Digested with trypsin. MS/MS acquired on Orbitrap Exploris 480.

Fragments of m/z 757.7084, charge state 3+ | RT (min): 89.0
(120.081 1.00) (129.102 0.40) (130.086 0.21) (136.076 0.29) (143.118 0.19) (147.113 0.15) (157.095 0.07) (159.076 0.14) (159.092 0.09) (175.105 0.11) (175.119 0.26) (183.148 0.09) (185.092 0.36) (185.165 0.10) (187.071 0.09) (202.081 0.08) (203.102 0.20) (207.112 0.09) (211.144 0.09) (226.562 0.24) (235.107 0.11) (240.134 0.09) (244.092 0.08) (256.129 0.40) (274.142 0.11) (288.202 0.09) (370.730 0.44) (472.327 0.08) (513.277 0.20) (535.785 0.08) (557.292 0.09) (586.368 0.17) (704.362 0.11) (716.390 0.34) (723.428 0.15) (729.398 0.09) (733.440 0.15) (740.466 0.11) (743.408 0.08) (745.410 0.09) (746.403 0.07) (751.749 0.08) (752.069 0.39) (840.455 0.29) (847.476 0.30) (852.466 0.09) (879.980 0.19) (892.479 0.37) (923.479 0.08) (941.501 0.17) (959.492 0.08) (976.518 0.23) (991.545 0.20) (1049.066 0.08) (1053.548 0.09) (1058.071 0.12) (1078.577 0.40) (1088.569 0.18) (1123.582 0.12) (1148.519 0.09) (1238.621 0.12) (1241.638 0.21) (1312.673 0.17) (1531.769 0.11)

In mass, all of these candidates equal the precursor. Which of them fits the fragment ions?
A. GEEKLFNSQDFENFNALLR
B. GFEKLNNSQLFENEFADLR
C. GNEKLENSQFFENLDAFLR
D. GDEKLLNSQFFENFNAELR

A, GEEKLFNSQDFENFNALLR.

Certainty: 99%
Labelled peaks: 120.081: imm F, 159.076: a2, 175.119: y1, 187.071: b2, 288.202: y2, 472.327: y4, 557.292: b5, 586.368: y5, 704.362: b6, 733.440: y6, 847.476: y7, 959.492: y8-NH3, 976.518: y8, 1123.582: y9, 1148.519: b10, 1238.621: y10